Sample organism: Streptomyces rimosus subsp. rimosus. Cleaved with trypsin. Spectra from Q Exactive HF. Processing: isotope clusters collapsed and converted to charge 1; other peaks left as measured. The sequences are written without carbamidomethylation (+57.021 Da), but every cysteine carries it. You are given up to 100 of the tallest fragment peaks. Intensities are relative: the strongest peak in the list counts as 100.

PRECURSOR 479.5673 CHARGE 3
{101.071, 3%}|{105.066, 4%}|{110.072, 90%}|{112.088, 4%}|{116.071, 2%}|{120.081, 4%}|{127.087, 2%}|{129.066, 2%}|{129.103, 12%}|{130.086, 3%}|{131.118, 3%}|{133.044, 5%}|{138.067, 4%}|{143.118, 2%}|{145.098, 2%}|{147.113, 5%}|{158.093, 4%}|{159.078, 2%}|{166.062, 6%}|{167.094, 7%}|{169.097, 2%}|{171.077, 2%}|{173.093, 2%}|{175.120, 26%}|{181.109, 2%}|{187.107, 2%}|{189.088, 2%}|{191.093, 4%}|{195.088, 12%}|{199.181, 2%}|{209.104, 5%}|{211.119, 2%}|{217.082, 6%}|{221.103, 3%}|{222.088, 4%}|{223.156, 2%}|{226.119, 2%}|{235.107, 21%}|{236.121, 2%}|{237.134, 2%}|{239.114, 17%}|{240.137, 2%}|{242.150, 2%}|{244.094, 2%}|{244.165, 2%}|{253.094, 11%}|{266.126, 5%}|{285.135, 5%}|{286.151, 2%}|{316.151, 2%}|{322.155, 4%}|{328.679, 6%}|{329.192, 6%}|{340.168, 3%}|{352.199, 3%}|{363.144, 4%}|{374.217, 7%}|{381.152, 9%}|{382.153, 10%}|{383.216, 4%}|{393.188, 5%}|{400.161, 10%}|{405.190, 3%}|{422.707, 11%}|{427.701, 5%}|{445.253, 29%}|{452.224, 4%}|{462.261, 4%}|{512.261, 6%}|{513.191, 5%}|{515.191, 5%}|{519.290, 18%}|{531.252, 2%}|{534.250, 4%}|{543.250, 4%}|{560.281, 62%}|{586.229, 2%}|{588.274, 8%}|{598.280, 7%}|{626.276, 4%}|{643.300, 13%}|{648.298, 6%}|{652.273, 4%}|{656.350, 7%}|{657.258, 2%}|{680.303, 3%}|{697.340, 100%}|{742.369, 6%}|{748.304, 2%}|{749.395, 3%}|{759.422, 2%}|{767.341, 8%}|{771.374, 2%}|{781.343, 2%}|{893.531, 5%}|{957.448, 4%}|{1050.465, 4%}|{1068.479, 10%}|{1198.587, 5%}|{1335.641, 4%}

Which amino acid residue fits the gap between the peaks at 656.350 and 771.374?
The match is aspartate (D): gap 115.024, residue mass 115.027.

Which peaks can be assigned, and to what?
175.120 y1
462.261 y4
519.290 y5
656.350 y6
328.679 y6²⁺
771.374 y7
957.448 y9
543.250 y10²⁺
1198.587 y11
1335.641 y12
239.114 b2
352.199 b3
781.343 b7
588.274 b11²⁺
158.093 y1-NH3
1068.479 y10-NH3
534.250 y10-H2O²⁺
221.103 b2-H2O
211.119 a2
381.152 internal ADHG
101.071 imm. Q
110.072 imm. H
112.088 imm. R-NH3

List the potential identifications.
THLQDADHGTVSR (prob. 99%)